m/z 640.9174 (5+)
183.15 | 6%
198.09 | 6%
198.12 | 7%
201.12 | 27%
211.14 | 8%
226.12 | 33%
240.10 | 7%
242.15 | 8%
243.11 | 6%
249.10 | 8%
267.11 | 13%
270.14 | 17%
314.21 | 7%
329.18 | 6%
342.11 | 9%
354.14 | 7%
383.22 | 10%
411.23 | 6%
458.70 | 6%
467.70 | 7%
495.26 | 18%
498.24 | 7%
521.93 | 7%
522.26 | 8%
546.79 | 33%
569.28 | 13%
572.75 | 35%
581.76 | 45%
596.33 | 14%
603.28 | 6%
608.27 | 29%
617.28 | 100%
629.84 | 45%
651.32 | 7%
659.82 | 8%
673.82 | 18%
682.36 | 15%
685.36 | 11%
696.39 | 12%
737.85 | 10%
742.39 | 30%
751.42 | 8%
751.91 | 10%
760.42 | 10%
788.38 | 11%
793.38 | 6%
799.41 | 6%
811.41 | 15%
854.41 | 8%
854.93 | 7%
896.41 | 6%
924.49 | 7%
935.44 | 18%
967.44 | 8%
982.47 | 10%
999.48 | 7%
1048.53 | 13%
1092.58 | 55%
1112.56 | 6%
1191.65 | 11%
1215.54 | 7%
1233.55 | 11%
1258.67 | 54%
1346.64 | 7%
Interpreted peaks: 183.15 int. PL-CO, 198.12 int. PQ-CO, 201.12 int. SL, 211.14 int. PL, 226.12 int. PQ, 242.15 int. LQ, 243.11 int. QN, 249.10 b2-H2O, 267.11 b2, 354.14 b3, 458.70 b9-H2O 2+, 467.70 b9 2+, 495.26 y12 3+, 572.75 b11-H2O 2+, 581.76 b11 2+, 608.27 b12-H2O 2+, 617.28 b12 2+, 629.84 y10 2+, 651.32 y5, 673.82 b13 2+, 685.36 y11-NH3 2+, 737.85 b14 2+, 742.39 y12 2+, 788.38 y6, 799.41 y13 2+, 854.93 y14-NH3 2+, 935.44 y7, 1048.53 y8, 1215.54 b12-H2O, 1233.55 b12, 1258.67 y10, 1346.64 b13
Peptide matches:
1) EHSSLGHADLDALQQNPQPLIFHMEMLK picked at isotope +1 [low]
2) EHSSLGHADLDALQQ[Deamidated]NPQPLIFHMEMLK [very low]
3) EHSSLGHADLDALQQN[Deamidated]PQPLIFHMEMLK [very low]
Protein: AH receptor-interacting protein (AIP, O00170)
Taxon: Homo sapiens
Precursor neutral mass: 3199.551 Da (M+1 peak)

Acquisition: The sample was sourced from Homo sapiens. Protease for the digest: trypsin. Precursor fragmentation: HCD.